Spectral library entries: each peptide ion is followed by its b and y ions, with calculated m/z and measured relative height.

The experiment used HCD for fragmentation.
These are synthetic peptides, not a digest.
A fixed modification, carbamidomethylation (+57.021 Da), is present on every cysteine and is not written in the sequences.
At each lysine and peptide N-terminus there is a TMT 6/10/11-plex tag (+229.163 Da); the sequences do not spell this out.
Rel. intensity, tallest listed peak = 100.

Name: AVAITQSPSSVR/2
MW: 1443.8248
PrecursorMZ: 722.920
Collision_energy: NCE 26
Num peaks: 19
175.119 73 y1
274.187 8 y2
301.207 90 b1
361.219 5 y3
400.276 91 b2
471.313 67 b3
545.304 31 y5
584.397 88 b4
632.336 36 y6
685.445 32 b5
760.395 26 y7
813.503 36 b6
861.442 80 y8
900.535 60 b7
974.527 51 y9
1045.564 100 y10
1084.620 7 b9
1144.632 68 y11
1171.652 12 b10

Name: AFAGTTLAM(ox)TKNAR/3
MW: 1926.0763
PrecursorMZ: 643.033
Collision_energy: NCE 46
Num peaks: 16
175.119 67 y1
246.156 12 y2
301.207 100 b1
359.232 81 y4^2+
360.199 12 y3
409.756 14 y5^2+
448.276 85 b2
519.313 59 b3
575.334 3 y8^2+
576.334 67 b4
677.382 58 b5
717.457 9 y4
778.430 59 b6
818.505 13 y5
891.514 14 b7
962.551 12 b8

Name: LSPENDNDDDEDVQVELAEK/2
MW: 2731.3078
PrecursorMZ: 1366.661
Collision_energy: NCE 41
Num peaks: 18
343.254 100 b1
376.276 99 y1
430.286 98 b2
505.318 47 y2
576.355 62 y3
656.382 38 b4
689.440 49 y4
770.425 29 b5
818.482 45 y5
885.452 62 b6
917.551 23 y6
999.494 15 b7
1045.609 18 y7
1114.521 26 b8
1144.677 14 y8
1229.548 20 b9
1344.575 27 b10
1588.645 22 b12

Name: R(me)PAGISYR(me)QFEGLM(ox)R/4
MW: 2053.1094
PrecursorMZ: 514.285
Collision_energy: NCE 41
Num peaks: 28
175.119 100 y1
200.647 38 b1^2+
249.174 2 b2^2+
284.692 3 b3^2+
313.203 14 b4^2+
322.154 3 y2
369.745 18 b5^2+
386.903 24 b8^3+
400.287 8 b1
413.261 82 b6^2+
429.589 11 b9^3+
477.247 2 y11^3+
478.612 14 b10^3+
492.260 12 y4
494.793 51 b7^2+
521.626 52 b11^3+
540.633 82 b12^3+
578.328 23 b13^3+
579.851 3 b8^2+
627.340 49 b14^3+
643.880 2 b9^2+
658.824 4 y10^2+
738.482 3 b5
781.936 11 b11^2+
810.446 32 b12^2+
825.514 11 b6
866.988 4 b13^2+
988.578 4 b7

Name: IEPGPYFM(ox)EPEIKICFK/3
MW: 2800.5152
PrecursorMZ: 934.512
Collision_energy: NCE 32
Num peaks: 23
343.254 51 b1
376.276 25 y1
472.297 100 b2
523.344 12 y2
569.350 7 b3
577.362 11 y5^2+
626.371 24 b4
633.904 20 y6^2+
683.375 36 y3
698.425 4 y7^2+
746.952 68 y8^2+
796.459 25 y4
811.473 8 y9^2+
886.487 22 b6
1033.556 13 b7
1088.583 4 y13^2+
1153.717 15 y5
1165.620 7 y15^2+
1266.801 9 y6
1309.634 4 b9
1395.843 4 y7
1492.896 35 y8
1621.939 6 y9